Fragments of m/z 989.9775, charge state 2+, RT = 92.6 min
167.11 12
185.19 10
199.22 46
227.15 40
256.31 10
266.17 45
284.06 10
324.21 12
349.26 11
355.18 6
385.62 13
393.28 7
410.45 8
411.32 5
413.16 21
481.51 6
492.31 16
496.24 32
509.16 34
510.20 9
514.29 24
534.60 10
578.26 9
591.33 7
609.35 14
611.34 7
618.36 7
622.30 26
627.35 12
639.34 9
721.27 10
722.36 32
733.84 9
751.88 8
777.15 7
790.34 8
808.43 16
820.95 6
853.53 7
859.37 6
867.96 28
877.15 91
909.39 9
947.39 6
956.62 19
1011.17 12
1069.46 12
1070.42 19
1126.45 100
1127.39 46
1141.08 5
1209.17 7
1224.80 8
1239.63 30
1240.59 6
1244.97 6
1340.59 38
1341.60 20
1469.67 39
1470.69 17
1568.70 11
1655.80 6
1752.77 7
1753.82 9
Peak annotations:
mz,ion
1126.45,y10+
877.15,y16++
199.22,a2+
1127.39,y10+ 13C
227.15,b2+
1469.67,y13+
1340.59,y12+
509.16,y4+
722.36,b7-H2O+
1239.63,y11+
867.96,y16-H2O++
622.30,y5+
1341.60,y12+ 13C
1070.42,b10+
808.43,y7+
492.31,b5-H2O+
324.21,b3+
1069.46,y9+
1568.70,y14+
349.26,y3+
721.27,y6+
909.39,y8+
1753.82,y16+ 13C
639.34,b6+
790.34,y7-H2O+
1752.77,y16+
393.28,b4-H2O+
611.34,a6+
853.53,b8+
1655.80,y15+
Call: [Delta:H(2)C(2)]-SLPSVETLGC[Carbamidomethyl]TSVIC[Carbamidomethyl]SDK (prob. 65%)

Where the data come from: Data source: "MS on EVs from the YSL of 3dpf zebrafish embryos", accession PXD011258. Taxon: Danio rerio. Sample conditions: material: extracellular vesicles. The peptides come from proteins digested with trypsin. How were the spectra acquired? On LTQ Orbitrap, using HCD. The fragment scans are low resolution (about ±0.5 m/z).